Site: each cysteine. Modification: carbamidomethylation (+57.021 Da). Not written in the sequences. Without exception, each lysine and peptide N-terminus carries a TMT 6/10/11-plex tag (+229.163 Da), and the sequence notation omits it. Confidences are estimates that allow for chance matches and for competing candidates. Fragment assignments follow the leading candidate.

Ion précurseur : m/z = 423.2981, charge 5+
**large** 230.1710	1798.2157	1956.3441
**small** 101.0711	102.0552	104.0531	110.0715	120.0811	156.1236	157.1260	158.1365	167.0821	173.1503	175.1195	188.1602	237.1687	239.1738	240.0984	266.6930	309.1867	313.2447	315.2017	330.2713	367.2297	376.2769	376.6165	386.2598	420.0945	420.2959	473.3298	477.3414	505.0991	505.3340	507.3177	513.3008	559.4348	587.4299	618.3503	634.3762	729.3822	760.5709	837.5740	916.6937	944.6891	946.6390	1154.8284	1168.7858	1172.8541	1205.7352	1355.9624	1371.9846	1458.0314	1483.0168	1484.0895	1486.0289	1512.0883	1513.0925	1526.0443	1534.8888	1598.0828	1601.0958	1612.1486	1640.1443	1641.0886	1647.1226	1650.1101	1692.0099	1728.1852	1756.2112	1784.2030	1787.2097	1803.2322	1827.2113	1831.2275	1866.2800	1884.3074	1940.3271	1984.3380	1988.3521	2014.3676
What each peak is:
376.28,y1
473.33,y2
237.17,y2 2+
1168.79,y6
1526.04,y7
587.43,b1
944.69,b2
1154.83,b4
1512.09,b5
1640.14,b6
559.43,a1
916.69,a2
1484.09,a5
1612.15,a6
101.07,immonium Q
230.17,tag ion
1513.09,b5 13C
Possible sequences:
#1 KKPLKQPK (prob. 99%)
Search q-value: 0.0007 | Protein: Translation machinery-associated protein 7 (TMA7, Q9Y2S6) | Location: 9-16 | Species: Homo sapiens | Measured neutral mass: 2111.454 Da | Residues whose order the peaks leave open: P3-L4

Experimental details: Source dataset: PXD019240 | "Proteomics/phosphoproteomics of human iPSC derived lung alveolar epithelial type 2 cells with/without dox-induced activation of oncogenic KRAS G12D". The analysed material came from Homo sapiens. Conditions of this sample: strain: iPSC line with NKX2-1 GFP and SFTPC tdTomato reporters; material: iPSC-derived alveolar epithelial type 2 cells; genotype: doxycycline-inducible KRAS G12D in AAVS1; extract: whole proteome; tmt mix: doxycycline vs vehicle. The digesting enzyme was trypsin. Spectrometer: Q Exactive HF-X. Fragments with a clear isotope pattern were recalculated as singly charged ions.